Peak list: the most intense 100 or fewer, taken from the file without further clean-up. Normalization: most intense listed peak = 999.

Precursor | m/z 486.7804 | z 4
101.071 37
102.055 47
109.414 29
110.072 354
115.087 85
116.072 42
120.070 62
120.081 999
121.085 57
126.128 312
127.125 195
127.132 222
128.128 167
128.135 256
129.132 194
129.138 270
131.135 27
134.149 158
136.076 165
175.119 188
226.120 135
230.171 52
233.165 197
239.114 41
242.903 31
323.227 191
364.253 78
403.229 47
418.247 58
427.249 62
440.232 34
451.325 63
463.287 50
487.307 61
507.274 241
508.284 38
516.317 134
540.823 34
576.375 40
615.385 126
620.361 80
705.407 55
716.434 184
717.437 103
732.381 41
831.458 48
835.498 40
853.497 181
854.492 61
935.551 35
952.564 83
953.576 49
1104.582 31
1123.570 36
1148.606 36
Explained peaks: 175.119 y1 +R, 403.229 y3 +VE, 516.317 y4 +L, 615.385 y5 +V, 716.434 y6 +T, 853.497 y7 +H, 427.249 y7++, 952.564 y8 +V, 418.247 y7-H2O++, 226.120 int(PQ), 239.114 int(HT), 101.071 imm. Q, 102.055 imm. E, 110.072 imm. H, 120.081 imm. F, 126.128 tag reporter, 127.125 tag reporter, 127.132 tag reporter, 128.128 tag reporter, 128.135 tag reporter, 129.132 tag reporter, 129.138 tag reporter, 131.135 tag reporter, 134.149 tag reporter, 121.085 imm. F iso1, 717.437 y6 iso1, 953.576 y8 iso1
Top candidate: [+304.2071]-FLSDPQVHTVLVER
ID confidence: very strong, 99%
Modifications: a TMTpro tag on the N-terminus
Share of listed intensity explained: 71%
Neutral mass: 1943.092 Da

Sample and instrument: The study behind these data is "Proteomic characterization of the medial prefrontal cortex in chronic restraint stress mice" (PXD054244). Origin (species): Mus musculus. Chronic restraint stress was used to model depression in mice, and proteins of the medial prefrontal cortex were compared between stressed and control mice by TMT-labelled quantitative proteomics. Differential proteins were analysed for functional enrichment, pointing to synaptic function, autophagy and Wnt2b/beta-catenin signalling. Recorded for this sample: material: medial prefrontal cortex. Digestion of the proteins employed trypsin. Note that the instrument was Orbitrap Fusion Lumos.